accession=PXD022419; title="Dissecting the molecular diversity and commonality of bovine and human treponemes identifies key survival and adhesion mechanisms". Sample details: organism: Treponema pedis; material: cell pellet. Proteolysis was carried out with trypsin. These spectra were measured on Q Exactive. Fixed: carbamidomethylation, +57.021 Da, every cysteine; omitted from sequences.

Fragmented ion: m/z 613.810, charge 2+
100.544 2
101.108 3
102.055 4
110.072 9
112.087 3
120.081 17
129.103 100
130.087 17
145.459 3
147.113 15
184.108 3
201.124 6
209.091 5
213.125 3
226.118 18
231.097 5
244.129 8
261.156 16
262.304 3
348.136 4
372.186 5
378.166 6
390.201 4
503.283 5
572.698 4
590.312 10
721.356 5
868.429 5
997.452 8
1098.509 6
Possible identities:
- KTEFMSLENK (confident)
Formula: C53H87N13O18S
Calculated mass: 1225.6013 Da
Intensity explained: 82%
Bonds covered: 9 of 9
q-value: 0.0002
Source protein: DUF4198 domain-containing protein (TPE_0382, S5ZY15)
Stretches of unproven order: none
Marked peaks: a1 101.11; Imm-E 102.06; Imm-F 120.08; y1-H2O 129.10; y1-NH3 130.09; y1 147.11; int. SL 201.12; b2-NH3 213.13; int. TE 231.10; y2-NH3 244.13; y2 261.16; y3-H2O 372.19; int. TEF 378.17; y3 390.20; y4 503.28; y5 590.31; y6 721.36; y7 868.43; y8 997.45; y9 1098.51